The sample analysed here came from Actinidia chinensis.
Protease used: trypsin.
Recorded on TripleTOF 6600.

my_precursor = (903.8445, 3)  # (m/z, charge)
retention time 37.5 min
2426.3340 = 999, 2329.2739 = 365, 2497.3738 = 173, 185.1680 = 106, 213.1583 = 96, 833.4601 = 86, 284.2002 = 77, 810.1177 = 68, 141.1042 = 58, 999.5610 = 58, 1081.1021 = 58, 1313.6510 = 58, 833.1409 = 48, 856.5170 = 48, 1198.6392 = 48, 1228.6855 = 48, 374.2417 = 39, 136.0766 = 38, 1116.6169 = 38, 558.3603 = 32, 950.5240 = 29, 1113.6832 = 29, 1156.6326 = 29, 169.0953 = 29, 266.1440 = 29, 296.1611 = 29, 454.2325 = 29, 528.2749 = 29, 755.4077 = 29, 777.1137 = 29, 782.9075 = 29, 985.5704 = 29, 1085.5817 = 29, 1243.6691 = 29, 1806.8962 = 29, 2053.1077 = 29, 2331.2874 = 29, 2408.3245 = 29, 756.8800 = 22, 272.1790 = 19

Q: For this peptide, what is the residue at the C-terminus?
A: Lysine, i.e. K.

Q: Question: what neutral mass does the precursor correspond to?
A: First m/z − 1.00728, then × 3: 2708.512 Da.

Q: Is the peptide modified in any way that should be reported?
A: No modification to report.

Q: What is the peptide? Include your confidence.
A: LVAPPAYVLNTQTLDKEQGIAILNK - firm

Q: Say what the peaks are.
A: immonium Y 136.0766, a2 185.1680, b2 213.1583, b3 284.2002, y3 374.2417, y5 558.3603, y8 856.5170, y9 985.5704, y18^2+ 999.5610, y19^2+ 1081.1021, y10 1113.6832, y20^2+ 1116.6169, y21-NH3^2+ 1156.6326, y11 1228.6855, y21 2329.2739, y22-H2O 2408.3245, y22 2426.3340, y23 2497.3738

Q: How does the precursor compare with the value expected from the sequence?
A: Expected m/z 903.8444; deviation +0.1 ppm.

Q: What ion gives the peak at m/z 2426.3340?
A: The ion at m/z 2426.3340 is y22, corresponding to the last 22 residues (PPAYVLNTQTLDKEQGIAILNK), charge 1+.

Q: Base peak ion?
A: For m/z 2426.3340, the assignment is y22: the last 22 residues (PPAYVLNTQTLDKEQGIAILNK), charge 1+.

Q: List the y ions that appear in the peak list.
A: y3, y5, y8, y9, y10, y11, y18, y19, y20, y21, y22 and y23.